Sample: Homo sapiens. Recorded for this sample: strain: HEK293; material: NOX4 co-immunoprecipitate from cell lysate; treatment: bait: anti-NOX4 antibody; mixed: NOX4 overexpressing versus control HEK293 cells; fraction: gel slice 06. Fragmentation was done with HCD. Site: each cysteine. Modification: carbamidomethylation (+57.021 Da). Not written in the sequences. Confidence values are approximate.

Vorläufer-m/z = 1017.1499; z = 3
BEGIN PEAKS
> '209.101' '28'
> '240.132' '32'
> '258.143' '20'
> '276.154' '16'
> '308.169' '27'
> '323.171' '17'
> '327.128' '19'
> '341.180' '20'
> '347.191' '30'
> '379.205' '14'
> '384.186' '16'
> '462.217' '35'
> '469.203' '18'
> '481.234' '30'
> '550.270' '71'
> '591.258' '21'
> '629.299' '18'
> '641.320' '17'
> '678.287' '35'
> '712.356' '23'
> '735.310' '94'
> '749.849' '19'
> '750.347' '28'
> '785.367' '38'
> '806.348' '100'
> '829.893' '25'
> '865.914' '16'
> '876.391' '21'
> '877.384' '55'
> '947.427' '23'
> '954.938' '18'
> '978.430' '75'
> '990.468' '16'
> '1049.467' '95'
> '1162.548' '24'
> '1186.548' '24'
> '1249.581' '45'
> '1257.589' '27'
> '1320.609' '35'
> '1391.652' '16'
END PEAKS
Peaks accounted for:
  276.154 y2
  347.191 y3
  462.217 y4
  591.258 y5
  678.287 y6
  735.310 y7
  806.348 y8
  877.384 y9
  978.430 y10
  1049.467 y11
  1162.548 y12
  1249.581 y13
  1320.609 y14
  1391.652 y15
  209.101 b2
  308.169 b3
  379.205 b4
  550.270 b6
  876.391 b10
  947.427 b11
  1186.548 b14
  1257.589 b15
  629.299 b15^2
  829.893 b20^2
  258.143 y2-18
  749.849 b18-18^2
  750.347 b18-17^2
  785.367 b19-18^2
  240.132 internal-AAP
  327.128 internal-PGGD
  341.180 internal-PAAT
  469.203 internal-PGGDAA
Likeliest peptide: AHVAGNPGGDAAPAATGTAAAASLATAAGSEDAEK, probability 0.99
Calculated monoisotopic mass: 3048.4384 Da
Explained intensity: 88%
Bond coverage: 22 of 34
Protein: Y-box-binding protein 3 (YBX3, P16989)
Residues: 50-84